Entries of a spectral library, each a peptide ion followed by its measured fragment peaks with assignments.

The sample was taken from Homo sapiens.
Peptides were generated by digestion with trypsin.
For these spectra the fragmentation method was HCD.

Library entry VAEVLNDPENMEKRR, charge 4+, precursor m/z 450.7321
110.07:355
129.10:429
147.11:203
157.10:162
171.11:195 b2
175.12:169 y1
201.09:117 internal AE
201.12:84 internal EV-CO
213.09:48 internal DP
225.10:69
227.18:49
229.12:48 internal EV
300.16:242 b3
353.85:168 y8(3+)
371.23:47 a4
388.25:54
399.22:127 b4
407.74:404
417.22:152 y6(2+)
441.74:89
481.74:151 y7(2+)
521.76:116 y8-NH3(2+)
530.27:999 y8(2+)
539.33:119
602.39:91
641.30:74
644.81:87 y10(2+)
674.36:249
701.35:57 y11(2+)
717.41:242
724.45:40
742.37:42 y12-NH3(2+)
763.43:95
814.46:33
816.41:23 y6-NH3
837.53:14
885.42:20
903.44:17
945.45:13 y7-NH3
1173.48:10
Posterior probability: 99%

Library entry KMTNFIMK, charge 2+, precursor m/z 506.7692
120.08:231 F immonium
129.10:999 y1-H2O
130.09:283 y1-NH3
136.08:162
147.11:381 y1
175.12:134
201.12:65
215.12:83
216.10:92 internal TN
260.14:73 b2
278.15:269 y2
287.18:193
347.14:67 internal MTN
363.17:203 internal TNF
375.20:39 internal NFI
391.24:70 y3
458.20:46 b4-NH3
466.21:83
476.25:78 internal TNFI
480.75:56
494.21:137 internal MTNF
498.26:93 parent-NH3(2+)
538.31:51 y4
565.29:81
565.62:58
602.99:116
603.32:142
605.27:140 b5-NH3
622.30:128 b5
641.33:65
641.66:70
707.39:45 a6
718.36:59 b6-NH3
728.48:54
734.38:49
735.38:125 b6
753.40:303 y6
866.43:69 b7
884.44:364 y7
899.47:43
Posterior probability: 99%

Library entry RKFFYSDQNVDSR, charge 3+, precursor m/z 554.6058
110.07:490
120.08:517 F immonium
129.10:970
133.04:512
136.08:999 Y immonium
175.12:388 y1
201.12:176
220.07:460
226.12:155
248.07:227
262.15:973 y2
276.18:150
305.09:275
357.71:564
376.13:159
377.18:322 y3
420.25:208
472.73:142 b7(2+)
476.25:175 y4
519.31:158
545.78:173
590.29:418 y5
609.78:157
620.36:432
653.37:152
693.40:240
701.32:250 y6-NH3
718.35:173 y6
718.81:245
733.44:419
743.41:126
775.83:146
816.44:198
833.37:137 y7
852.42:494
861.50:693
920.41:197 y8
944.46:189 b7
945.47:239
948.54:315
Posterior probability: 99%

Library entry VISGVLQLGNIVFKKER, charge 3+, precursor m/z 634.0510
110.07:337
120.08:882 F immonium
129.10:456
136.08:513
175.12:379 y1
185.16:999 a2
201.12:138 internal IS
213.16:344 b2
237.12:133
242.15:182 internal LQ
244.13:283 internal SGV
251.12:304
317.19:71
332.16:94
357.21:118 b4
430.28:84
432.26:70 y3
530.33:137
545.82:101 y9(2+)
589.33:61
602.37:129 y10(2+)
657.88:152 y11-NH3(2+)
666.39:170 y11(2+)
707.42:129 y5
722.39:80
722.94:305 y12(2+)
746.39:217
810.91:353
844.50:738 y15(2+)
884.45:187
901.03:82 y16(2+)
951.50:130
1002.47:105
1023.53:90
1032.55:192
1064.58:84
1090.64:445 y9
1145.63:69
1203.72:315 y10
1331.78:144 y11
Posterior probability: 99%